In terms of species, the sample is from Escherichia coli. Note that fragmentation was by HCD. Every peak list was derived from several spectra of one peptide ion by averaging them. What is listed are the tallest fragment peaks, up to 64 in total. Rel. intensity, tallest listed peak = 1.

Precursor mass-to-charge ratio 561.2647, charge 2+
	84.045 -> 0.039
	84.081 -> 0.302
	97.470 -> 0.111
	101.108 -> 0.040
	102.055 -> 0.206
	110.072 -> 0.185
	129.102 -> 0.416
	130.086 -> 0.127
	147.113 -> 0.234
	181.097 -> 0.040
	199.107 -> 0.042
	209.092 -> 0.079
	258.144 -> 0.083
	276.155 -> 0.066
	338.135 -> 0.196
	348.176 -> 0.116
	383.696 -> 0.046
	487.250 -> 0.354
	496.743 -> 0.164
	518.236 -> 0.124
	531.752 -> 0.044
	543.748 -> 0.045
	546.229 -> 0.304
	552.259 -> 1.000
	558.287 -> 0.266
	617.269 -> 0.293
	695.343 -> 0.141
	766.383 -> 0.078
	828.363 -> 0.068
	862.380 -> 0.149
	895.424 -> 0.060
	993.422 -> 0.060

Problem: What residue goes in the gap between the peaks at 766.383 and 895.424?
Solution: gap=129.041; residue=glutamate (E); residue mass=129.043

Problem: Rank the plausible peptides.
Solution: EPEAHAPNEK - near certain, 99%

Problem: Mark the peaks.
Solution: 552.26: p-18^2 | 129.10: y(1)-18 | 487.25: y(4) | 546.23: b(5)-18 | 84.08: immonium K-17 | 617.27: b(6)-18 | 558.29: y(5) | 147.11: y(1) | 102.06: a(1) | 338.14: b(3)-18 | 110.07: immonium H | 496.74: y(9)^2 | 695.34: y(6) | 130.09: y(1)-17 | 348.18: y(6)^2 | 258.14: y(2)-18 | 209.09: b(2)-18 | 766.38: y(7) | 828.36: b(8)-18 | 276.16: y(2) | 895.42: y(8) | 383.70: y(7)^2 | 199.11: a(2) | 101.11: immonium K | 84.05: immonium E-18

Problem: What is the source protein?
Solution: Uncharacterized protein YgeY (ygeY, P65807), residues 370 to 379.